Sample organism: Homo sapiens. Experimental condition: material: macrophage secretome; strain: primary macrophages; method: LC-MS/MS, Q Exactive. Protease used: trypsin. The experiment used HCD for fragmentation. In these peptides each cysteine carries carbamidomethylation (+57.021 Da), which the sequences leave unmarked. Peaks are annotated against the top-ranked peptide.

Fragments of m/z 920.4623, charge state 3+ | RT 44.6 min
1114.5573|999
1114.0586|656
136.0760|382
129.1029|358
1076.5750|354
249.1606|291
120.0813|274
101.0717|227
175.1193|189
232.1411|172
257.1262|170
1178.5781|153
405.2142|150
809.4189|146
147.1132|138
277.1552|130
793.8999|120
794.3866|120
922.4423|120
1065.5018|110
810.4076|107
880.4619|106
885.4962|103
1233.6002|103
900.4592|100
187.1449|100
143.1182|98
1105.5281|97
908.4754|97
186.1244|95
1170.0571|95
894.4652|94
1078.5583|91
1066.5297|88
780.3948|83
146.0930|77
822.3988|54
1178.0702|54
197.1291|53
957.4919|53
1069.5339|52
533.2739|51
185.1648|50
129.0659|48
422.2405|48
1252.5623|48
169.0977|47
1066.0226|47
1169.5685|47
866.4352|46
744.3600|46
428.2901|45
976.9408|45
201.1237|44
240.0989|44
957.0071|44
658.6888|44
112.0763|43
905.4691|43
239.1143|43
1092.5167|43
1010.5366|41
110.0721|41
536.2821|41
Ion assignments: 1114.5573 [y20++ 13C] | 1114.0586 [y20++] | 136.0760 [imm(Y)] | 249.1606 [a2] | 101.0717 [imm(Q)] | 175.1193 [y1] | 232.1411 [y2] | 405.2142 [b3] | 277.1552 [b2] | 794.3866 [y14++] | 1233.6002 [y22-NH3++] | 900.4592 [y16++] | 533.2739 [b4] | 1169.5685 [y21-NH3++] | 957.0071 [y17++]
Top hit: YLQQPGCLLVGTNMDNRLPLEN[Deamidated]GR (confidence 0.80); YLQQPGCLLVGTNMDN[Deamidated]RLPLENGR (confidence 0.05); YLQQPGCLLVGTN[Deamidated]MDNRLPLENGR (confidence 0.05)
Positional isomers that this scan does not fully resolve.
Protein: Glycerol-3-phosphate phosphatase (PGP, A6NDG6)